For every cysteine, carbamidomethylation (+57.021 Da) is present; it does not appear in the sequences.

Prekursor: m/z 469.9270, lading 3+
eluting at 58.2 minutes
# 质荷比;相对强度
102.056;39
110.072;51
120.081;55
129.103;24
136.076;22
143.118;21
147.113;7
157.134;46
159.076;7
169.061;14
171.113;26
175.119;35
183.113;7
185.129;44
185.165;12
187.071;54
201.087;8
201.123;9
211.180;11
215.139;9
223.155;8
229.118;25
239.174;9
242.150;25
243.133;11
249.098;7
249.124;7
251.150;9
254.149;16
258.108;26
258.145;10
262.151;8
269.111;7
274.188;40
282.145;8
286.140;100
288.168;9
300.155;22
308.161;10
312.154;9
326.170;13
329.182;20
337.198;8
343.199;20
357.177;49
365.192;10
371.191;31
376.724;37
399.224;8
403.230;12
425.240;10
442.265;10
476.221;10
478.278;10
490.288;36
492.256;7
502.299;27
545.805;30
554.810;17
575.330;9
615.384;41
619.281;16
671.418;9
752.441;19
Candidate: EGLEGGLHLVEVR
Confidence: firm
Formula: C61H102N18O20 | Monoisotopic mass: 1406.7518 Da | Protein: 2-succinyl-5-enolpyruvyl-6-hydroxy-3-cyclohexene-1-carboxylate synthase (menD, Q1D6K1) | Protein positions: 550-562 | Protein's organism: Myxococcus xanthus | Neutral mass: 1406.759 Da | Order taken from the database: E1-G2, G5-L7
Matched peaks:
a1 102.056
Imm-H 110.072
a2 159.076
b2-H2O 169.061
y1 175.119
b2 187.071
y2 274.188
b3-H2O 282.145
b3 300.155
internal-GLEG 357.177
internal-GGLH 365.192
y6++ 376.724
y3 403.230
y9++ 490.288
y4 502.299
y10-H2O++ 545.805
y10++ 554.810
y5 615.384
y6 752.441

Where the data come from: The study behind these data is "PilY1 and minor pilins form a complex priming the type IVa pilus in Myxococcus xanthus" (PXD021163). Organism: Myxococcus xanthus DK 1622. Sample conditions: strain: DK1622 derivative. Proteins were proteolysed with trypsin. MS instrument: Q Exactive.